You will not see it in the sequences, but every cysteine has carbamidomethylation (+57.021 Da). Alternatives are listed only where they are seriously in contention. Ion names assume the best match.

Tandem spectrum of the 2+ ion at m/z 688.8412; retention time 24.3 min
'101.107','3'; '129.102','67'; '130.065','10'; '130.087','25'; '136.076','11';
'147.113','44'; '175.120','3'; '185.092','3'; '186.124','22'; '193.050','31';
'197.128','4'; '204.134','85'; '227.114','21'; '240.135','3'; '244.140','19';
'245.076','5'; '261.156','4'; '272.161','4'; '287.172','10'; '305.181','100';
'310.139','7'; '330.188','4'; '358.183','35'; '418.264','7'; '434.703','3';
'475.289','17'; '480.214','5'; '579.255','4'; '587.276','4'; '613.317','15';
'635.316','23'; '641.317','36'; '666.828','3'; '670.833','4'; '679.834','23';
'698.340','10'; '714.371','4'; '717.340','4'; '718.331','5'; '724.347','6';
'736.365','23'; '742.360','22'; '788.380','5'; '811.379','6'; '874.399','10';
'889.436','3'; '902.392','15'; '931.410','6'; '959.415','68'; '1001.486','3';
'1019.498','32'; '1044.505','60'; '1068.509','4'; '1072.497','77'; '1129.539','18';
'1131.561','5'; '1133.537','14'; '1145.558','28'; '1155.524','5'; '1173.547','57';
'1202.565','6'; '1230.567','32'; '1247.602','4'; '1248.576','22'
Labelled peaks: {"147.113": "y1", "204.134": "y2", "305.181": "y3", "418.264": "y4", "475.289": "y5", "635.316": "y6", "736.365": "y7", "1019.498": "y9", "1133.537": "y10", "244.140": "b2", "358.183": "b3", "641.317": "b5", "742.360": "b6", "902.392": "b7", "959.415": "b8", "480.214": "b8(2+)", "1072.497": "b9", "1173.547": "b10", "587.276": "b10(2+)", "1230.567": "b11", "129.102": "y1-18", "130.087": "y1-17", "186.124": "y2-18", "287.172": "y3-18", "1001.486": "y9-18", "227.114": "b2-17", "724.347": "b6-18", "330.188": "a3", "613.317": "a5", "714.371": "a6", "874.399": "a7", "1044.505": "a9", "1145.558": "a10", "1202.565": "a11", "679.834": "precursor-18(2+)", "272.161": "internal GLT", "101.107": "imm K"}
Possible identities:
* SRNPWTCGLTGK (99%)
Mods: only the fixed ones; Formula: C58H93N19O18S; Calculated mass: 1375.6667 Da; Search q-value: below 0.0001; Protein match: Phenylacetyl-CoA ligase (SMACR_01356, A0A8S8ZUW7); Protein's organism: Sordaria macrospora; Observed mass: 1375.668 Da; Order not fixed by the main ion series: S1-R2, P4-W5

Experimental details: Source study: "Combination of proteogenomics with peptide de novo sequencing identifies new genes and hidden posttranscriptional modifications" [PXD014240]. Sample species: Sordaria macrospora. Proteins were digested with trypsin.